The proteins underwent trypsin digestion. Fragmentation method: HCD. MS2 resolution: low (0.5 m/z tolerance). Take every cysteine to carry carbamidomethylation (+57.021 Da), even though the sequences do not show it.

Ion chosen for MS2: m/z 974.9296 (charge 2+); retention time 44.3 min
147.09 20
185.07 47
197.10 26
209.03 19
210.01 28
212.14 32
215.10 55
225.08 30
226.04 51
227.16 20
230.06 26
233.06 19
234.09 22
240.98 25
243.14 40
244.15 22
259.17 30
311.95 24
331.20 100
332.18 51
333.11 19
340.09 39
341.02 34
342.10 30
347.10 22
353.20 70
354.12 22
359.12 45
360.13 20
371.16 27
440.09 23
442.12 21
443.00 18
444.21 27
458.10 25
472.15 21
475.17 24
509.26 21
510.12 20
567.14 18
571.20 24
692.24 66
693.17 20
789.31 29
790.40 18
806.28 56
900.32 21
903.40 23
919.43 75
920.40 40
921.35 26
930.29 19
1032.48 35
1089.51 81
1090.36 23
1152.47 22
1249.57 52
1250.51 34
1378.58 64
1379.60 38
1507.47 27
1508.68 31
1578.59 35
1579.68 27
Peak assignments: 475.17 (y4+), 692.24 (y6+ +GC), 806.28 (y7+ +N), 919.43 (y8+ +L), 1032.48 (y9+ +I), 1089.51 (y10+ +G), 1249.57 (y11+ +C), 1378.58 (y12+ +E), 1578.59 (y14+ +AE), 243.14 (b2+ +EL), 371.16 (b3+ +Q), 442.12 (b4+ +A), 571.20 (b5+ +E), 458.10 (y4-NH3+), 789.31 (y7-NH3+), 225.08 (b2-H2O+), 353.20 (b3-H2O+), 900.32 (b8-NH3+), 215.10 (a2+), 693.17 (y6+ isotope), 790.40 (y7-NH3+ isotope), 920.40 (y8+ isotope), 1090.36 (y10+ isotope), 1250.51 (y11+ isotope), 1379.60 (y12+ isotope), 1579.68 (y14+ isotope)
Candidate: ELQAEECGILNGCENGR
Posterior probability: 0.99
Runners-up: none
Mods: only the fixed ones
Molecular formula: C76H125N25O31S2
Theoretical neutral mass: 1947.8415 Da
Precursor mass error: +1.6 ppm
Share of listed intensity explained: 49%
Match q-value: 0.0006